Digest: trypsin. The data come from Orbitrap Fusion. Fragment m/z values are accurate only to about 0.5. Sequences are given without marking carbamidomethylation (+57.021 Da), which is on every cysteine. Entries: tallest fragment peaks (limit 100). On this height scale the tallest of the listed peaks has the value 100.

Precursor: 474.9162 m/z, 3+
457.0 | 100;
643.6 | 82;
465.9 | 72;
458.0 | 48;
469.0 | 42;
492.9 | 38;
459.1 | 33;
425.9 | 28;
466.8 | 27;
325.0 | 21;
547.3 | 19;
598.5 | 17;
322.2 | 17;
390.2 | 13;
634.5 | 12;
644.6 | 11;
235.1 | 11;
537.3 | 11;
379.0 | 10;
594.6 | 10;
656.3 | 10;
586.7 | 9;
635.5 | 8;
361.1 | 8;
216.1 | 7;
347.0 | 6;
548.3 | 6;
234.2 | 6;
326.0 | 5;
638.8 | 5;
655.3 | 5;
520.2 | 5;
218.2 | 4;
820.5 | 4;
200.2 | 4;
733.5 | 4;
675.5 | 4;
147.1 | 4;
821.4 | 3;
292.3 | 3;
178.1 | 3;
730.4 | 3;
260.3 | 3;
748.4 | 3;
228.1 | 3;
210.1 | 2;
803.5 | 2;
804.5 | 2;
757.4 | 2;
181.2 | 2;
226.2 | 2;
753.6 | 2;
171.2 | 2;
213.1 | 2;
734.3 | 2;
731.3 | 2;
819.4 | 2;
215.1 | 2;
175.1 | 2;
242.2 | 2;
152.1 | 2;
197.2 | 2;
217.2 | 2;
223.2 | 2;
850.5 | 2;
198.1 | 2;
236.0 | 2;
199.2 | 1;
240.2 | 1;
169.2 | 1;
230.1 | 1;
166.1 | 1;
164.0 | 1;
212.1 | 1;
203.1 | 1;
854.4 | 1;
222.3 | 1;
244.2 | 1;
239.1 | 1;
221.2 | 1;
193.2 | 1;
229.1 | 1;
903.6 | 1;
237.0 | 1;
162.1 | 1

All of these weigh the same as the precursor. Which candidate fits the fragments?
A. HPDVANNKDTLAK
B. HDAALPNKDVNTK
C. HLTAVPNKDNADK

It is A, HPDVANNKDTLAK.

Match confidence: 99%
Identified fragments: 147.1 y1; 200.2 y2-H2O; 218.2 y2; 235.1 b2; 322.2 a3; 469.0 p-H2O^3+; 520.2 b5; 537.3 y10^2+; 547.3 y5; 548.3 y5 isotope; 594.6 y11^2+ or b11-H2O^2+; 634.5 b6 or y12-H2O^2+; 643.6 y12^2+; 675.5 y6; 730.4 b7-H2O; 748.4 b7